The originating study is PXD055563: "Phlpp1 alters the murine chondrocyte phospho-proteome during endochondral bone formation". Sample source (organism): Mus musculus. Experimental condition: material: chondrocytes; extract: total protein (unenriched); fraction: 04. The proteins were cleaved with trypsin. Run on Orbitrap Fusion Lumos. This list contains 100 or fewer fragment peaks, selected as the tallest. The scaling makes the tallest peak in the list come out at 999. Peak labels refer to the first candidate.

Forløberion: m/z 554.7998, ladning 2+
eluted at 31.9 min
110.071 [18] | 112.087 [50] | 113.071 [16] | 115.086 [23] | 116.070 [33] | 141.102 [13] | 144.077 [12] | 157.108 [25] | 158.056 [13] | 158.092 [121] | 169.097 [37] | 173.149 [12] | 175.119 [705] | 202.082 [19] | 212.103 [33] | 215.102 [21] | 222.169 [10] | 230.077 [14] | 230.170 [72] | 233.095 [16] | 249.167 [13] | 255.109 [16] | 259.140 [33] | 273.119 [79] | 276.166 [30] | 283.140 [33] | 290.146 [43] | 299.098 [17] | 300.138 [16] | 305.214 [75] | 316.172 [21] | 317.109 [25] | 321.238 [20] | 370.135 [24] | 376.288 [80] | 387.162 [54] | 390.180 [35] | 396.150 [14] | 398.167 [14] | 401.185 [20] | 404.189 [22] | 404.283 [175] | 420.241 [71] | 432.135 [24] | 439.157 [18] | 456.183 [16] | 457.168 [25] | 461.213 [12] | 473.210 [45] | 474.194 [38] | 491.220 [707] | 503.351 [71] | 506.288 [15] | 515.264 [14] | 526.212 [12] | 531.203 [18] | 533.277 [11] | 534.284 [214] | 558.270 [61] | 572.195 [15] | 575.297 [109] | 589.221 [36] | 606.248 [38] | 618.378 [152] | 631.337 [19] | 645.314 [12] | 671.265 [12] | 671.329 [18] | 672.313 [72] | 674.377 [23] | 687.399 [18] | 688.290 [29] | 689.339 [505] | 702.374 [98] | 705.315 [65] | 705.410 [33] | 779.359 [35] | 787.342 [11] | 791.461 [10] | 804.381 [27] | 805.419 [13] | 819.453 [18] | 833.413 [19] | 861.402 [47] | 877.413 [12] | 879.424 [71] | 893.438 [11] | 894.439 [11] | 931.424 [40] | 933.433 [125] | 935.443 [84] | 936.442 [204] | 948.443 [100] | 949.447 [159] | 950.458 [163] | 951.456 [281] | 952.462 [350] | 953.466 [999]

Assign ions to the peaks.
175.119 y1 +R; 290.146 y2 +D; 404.189 y3 +N; 491.220 y4 +S; 606.248 y5 +D; 705.315 y6 +V; 404.283 b1 +(+304.21)-V; 503.351 b2 +V; 618.378 b3 +D; 705.410 b4 +S; 819.453 b5 +N; 157.108 y1-H2O; 158.092 y1-NH3; 273.119 y2-NH3; 387.162 y3-NH3; 473.210 y4-H2O; 474.194 y4-NH3; 589.221 y5-NH3; 688.290 y6-NH3; 687.399 b4-H2O; 376.288 a1; 791.461 a5; 299.098 int DSN-H2O; 317.109 int DSN; 432.135 int DSND; 112.087 immonium R-NH3; 305.214 cleaved tag

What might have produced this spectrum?
(+304.21)-VVDSNDR
Match probability: 0.99
Also possible: none

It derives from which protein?
ADP-ribosylation factor 1 (Arf1, P84078), residues 91 to 97 (shared; other genes: 4).